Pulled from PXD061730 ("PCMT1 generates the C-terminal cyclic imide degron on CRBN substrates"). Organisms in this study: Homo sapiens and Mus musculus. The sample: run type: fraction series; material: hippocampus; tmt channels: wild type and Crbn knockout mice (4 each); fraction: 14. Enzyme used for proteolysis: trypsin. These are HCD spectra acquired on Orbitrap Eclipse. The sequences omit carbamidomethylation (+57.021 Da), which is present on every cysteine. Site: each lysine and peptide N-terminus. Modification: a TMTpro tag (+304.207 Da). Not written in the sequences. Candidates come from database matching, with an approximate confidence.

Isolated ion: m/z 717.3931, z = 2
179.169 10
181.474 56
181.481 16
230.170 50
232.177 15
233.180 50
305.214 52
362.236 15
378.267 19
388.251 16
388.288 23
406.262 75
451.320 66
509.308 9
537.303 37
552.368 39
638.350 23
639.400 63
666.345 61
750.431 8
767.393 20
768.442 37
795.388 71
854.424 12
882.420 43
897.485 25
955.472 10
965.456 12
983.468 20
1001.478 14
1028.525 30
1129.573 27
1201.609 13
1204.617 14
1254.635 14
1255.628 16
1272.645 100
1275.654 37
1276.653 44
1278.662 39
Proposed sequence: TMEESTK
Estimated confidence: 99%
Mods: only the fixed ones; Precursor error: -0.9 ppm; Matched intensity: 56%; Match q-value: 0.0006; Protein match: La-related protein 7 (Larp7, Q05CL8); Residues: 8-14; Protein's organism: Mus musculus
Interpreted peaks: {"intact tag": 305.21, "a1": 378.27, "b1": 406.26, "y1": 451.32, "a2": 509.31, "b2": 537.30, "y2": 552.37, "a3": 638.35, "y3": 639.40, "b3": 666.35, "y4-H2O": 750.43, "a4": 767.39, "y4": 768.44, "b4": 795.39, "a5": 854.42, "b5": 882.42, "y5": 897.49, "a6": 955.47, "b6-H2O": 965.46, "b6": 983.47, "y6": 1028.53}